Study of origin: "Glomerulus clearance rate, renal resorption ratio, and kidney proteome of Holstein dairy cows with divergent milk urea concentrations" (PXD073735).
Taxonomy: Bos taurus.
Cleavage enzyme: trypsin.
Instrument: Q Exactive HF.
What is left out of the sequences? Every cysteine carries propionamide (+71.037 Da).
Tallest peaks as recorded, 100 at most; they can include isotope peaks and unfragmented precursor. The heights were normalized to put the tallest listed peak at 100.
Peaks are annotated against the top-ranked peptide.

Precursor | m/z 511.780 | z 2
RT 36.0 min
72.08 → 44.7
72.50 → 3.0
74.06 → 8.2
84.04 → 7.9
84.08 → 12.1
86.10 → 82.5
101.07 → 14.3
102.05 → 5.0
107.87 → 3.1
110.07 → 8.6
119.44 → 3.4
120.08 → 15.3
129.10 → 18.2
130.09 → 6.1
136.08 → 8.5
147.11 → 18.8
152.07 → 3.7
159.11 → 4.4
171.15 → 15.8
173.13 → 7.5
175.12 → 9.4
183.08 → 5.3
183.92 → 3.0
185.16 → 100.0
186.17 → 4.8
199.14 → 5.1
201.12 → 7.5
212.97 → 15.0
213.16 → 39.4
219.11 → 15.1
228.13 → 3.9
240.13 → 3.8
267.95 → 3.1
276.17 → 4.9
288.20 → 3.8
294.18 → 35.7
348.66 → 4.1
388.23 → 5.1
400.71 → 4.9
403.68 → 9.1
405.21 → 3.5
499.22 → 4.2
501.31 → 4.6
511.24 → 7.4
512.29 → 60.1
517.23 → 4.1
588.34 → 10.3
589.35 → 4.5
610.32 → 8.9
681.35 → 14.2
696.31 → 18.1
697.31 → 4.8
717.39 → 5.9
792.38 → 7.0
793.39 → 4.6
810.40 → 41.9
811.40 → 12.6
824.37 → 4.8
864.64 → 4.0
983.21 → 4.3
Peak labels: immonium V (72.08), immonium T (74.06), immonium E-H2O (84.04), immonium K-NH3 (84.08), immonium L/I (86.10), immonium Q (101.07), immonium E (102.05), immonium F (120.08), y1-H2O (129.10), y1-NH3 (130.09), y1 (147.11), a2 (185.16), a2 iso1 (186.17), b2 (213.16), y2-H2O (276.17), y2 (294.18), y3-NH3 (405.21), y5 (610.32), y6 (681.35), y7 (810.40), y7 iso1 (811.40)
ID: LVEASTQFK - secure, 98%
PTMs: none
Monoisotopic mass: 1021.5444 Da
Observed mass: 1021.545 Da
Order not fixed by the main ion series: L1-V2, S5-Q7